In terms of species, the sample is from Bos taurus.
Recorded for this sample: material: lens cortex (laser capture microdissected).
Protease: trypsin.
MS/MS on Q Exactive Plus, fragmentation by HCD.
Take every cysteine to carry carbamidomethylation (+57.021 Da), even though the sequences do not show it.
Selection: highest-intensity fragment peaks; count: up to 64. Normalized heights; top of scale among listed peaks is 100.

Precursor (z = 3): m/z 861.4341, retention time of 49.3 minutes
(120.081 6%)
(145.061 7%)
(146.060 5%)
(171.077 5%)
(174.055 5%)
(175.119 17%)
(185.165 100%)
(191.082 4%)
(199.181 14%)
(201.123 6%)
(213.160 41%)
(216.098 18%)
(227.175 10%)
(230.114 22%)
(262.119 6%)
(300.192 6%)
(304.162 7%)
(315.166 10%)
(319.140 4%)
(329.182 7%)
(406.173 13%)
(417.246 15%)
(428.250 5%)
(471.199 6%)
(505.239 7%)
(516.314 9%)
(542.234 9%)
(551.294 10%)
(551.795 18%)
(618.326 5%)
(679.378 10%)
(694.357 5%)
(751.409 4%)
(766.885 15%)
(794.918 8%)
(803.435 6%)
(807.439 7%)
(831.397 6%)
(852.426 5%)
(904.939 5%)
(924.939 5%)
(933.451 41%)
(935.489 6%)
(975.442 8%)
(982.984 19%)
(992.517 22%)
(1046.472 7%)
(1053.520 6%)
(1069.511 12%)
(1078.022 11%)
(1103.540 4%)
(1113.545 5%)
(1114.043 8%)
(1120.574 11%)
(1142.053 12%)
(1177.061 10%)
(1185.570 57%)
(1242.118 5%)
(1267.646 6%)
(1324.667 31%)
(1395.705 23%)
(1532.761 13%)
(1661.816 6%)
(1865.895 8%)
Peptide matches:
1. VLSGAW[Trp->Kynurenin]VGFEHAGFQGQQYVLER - 90%
Modified residues: oxidation to kynurenine on W6
Chemical formula: C118H172N32O34
Calculated mass: 2581.2714 Da
Error: +3.5 ppm
Intensity explained: 78%
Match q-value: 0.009
Source protein: Beta-crystallin A4 (CRYBA4, P11842)
Residues: 63-85
Observed mass: 2581.280 Da
Peak labels:
  120.081 Imm-F
  145.061 internal-SG
  175.119 y1
  185.165 a2
  201.123 internal-LS
  213.160 b2
  216.098 internal-SGA
  262.119 internal-AW[Trp->Kynurenin]
  300.192 b3
  304.162 y2
  319.140 internal-GAW[Trp->Kynurenin]
  329.182 internal-LSGA
  406.173 internal-SGAW[Trp->Kynurenin]
  417.246 y3
  428.250 b5
  471.199 internal-GFEH
  516.314 y4
  618.326 b6
  679.378 y5
  766.885 y13 2+
  807.439 y6
  904.939 y15 2+
  924.939 y16-NH3 2+
  933.451 y16 2+
  935.489 y7
  982.984 y17 2+
  992.517 y8
  1069.511 y18-NH3 2+
  1078.022 y18 2+
  1103.540 y9-NH3
  1113.545 y19 2+
  1114.043 y19 2+ isotope
  1120.574 y9
  1142.053 y20 2+
  1177.061 y21-NH3 2+
  1185.570 y21 2+
  1242.118 y22 2+
  1267.646 y10
  1324.667 y11
  1395.705 y12
  1532.761 y13
  1661.816 y14
  1865.895 y16